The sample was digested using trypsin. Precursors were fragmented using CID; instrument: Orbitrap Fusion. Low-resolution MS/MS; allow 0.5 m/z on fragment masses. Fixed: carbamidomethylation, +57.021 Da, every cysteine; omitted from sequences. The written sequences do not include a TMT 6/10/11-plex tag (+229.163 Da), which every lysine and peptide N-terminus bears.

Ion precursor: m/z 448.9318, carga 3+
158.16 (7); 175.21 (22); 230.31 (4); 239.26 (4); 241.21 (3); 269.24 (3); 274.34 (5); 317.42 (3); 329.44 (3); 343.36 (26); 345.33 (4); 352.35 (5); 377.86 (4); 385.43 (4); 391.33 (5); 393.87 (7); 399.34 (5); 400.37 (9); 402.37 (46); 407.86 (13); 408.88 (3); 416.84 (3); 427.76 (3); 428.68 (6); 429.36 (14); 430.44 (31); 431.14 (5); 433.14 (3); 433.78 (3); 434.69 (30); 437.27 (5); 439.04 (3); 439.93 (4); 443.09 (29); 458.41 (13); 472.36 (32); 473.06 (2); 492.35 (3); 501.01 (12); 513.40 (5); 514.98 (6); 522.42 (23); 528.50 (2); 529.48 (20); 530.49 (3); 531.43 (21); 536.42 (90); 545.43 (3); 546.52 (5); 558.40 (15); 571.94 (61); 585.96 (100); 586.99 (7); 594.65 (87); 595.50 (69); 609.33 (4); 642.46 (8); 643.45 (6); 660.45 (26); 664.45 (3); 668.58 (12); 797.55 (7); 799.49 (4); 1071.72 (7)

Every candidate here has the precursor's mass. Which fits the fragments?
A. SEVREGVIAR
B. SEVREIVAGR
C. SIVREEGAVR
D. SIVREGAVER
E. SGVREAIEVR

C
A count of matched b and y ions gives 7 for A, 8 for B, 19 for C, 12 for D and 9 for E.

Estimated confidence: 99%
Ion assignments:
175.21 → y1 +R
274.34 → y2 +V
345.33 → y3 +A
402.37 → y4 +G
531.43 → y5 +E
660.45 → y6 +E
458.41 → y8++ +VR
514.98 → y9++ +I
317.42 → b1 +S
430.44 → b2 +I
529.48 → b3 +V
343.36 → b4++ +R
407.86 → b5++ +E
472.36 → b6++ +E
501.01 → b7++ +G
1071.72 → b8 +A
536.42 → b8++
585.96 → b9++ +V
158.16 → y1-NH3
513.40 → y5-H2O
642.46 → y6-H2O
799.49 → y7-NH3
668.58 → b4-NH3
797.55 → b5-NH3
443.09 → prec-H2O+++
530.49 → b3 iso1